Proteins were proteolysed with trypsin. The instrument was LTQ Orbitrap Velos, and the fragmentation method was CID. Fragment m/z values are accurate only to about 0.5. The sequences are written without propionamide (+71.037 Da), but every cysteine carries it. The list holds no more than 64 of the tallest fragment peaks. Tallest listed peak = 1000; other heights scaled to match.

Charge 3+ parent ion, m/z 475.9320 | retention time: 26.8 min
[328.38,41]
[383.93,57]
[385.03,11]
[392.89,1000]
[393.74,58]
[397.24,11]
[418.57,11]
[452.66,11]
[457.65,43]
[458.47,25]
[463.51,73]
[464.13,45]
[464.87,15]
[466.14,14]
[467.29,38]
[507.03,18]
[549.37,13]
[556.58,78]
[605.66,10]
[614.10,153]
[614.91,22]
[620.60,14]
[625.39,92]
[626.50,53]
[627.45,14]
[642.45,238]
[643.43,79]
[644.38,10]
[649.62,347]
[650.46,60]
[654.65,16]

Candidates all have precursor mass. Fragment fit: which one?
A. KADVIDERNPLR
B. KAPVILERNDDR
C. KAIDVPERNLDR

Candidate A, KADVIDERNPLR. The b and y ions that match come to 10 for A, 3 for B and 3 for C.

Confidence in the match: near certain, 99%
Fragment ions: 328.38 y5(2+), 392.89 y6(2+), 556.58 y9(2+), 614.10 y10(2+), 625.39 b6-17, 642.45 b6, 643.43 b6+i, 649.62 y11(2+)